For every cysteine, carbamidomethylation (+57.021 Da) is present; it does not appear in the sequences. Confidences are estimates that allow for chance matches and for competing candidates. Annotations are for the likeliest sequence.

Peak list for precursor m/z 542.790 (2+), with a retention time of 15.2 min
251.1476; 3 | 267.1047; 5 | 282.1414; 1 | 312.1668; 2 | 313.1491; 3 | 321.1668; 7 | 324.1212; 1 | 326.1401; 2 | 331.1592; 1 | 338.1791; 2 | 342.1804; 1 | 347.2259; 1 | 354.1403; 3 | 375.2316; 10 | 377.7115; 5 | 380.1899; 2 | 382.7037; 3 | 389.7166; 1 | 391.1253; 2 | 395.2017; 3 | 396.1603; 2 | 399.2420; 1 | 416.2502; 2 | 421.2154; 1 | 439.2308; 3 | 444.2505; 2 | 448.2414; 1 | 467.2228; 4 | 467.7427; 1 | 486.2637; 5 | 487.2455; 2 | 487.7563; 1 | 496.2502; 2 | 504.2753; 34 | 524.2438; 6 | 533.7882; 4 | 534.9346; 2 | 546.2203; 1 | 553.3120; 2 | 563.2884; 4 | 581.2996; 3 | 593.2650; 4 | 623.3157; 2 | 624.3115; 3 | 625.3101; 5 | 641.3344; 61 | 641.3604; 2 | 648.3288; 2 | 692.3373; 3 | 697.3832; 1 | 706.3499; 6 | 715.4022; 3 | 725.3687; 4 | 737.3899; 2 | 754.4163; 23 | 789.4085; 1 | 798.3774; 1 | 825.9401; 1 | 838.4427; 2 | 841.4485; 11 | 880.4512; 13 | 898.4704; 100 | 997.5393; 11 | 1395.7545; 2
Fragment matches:
y(3): 375.2316
y(4): 504.2753
y(5): 641.3344
y(5) 2+: 321.1668
y(6): 754.4163
y(6) 2+: 377.7115
y(7): 841.4485
y(8): 898.4704
y(9): 997.5393
b(4): 331.1592
b(6): 581.2996
y(4)-H2O: 486.2637
y(4)-NH3: 487.2455
y(5)-H2O: 623.3157
y(5)-NH3: 624.3115
y(5)-H2O 2+: 312.1668
y(6)-NH3: 737.3899
y(8)-H2O: 880.4512
b(4)-H2O: 313.1491
b(6)-H2O: 563.2884
b(7)-H2O: 692.3373
precursor-H2O 2+: 533.7882
int LH: 251.1476
int SLH: 338.1791
int HES: 354.1403
int LHE: 380.1899
int GSLH: 395.2017
int SLHE: 467.2228
Sequence: SVGSLHESIR 99%
Formula: C45H77N15O16
Calculated monoisotopic mass: 1083.5673 Da
Intensity explained: 79%
Neutral mass: 1083.565 Da
Residues the ladder does not order: S8-R10

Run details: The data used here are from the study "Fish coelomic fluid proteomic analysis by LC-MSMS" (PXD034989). The proteins were cleaved with trypsin. Mass spectrometer: timsTOF Pro.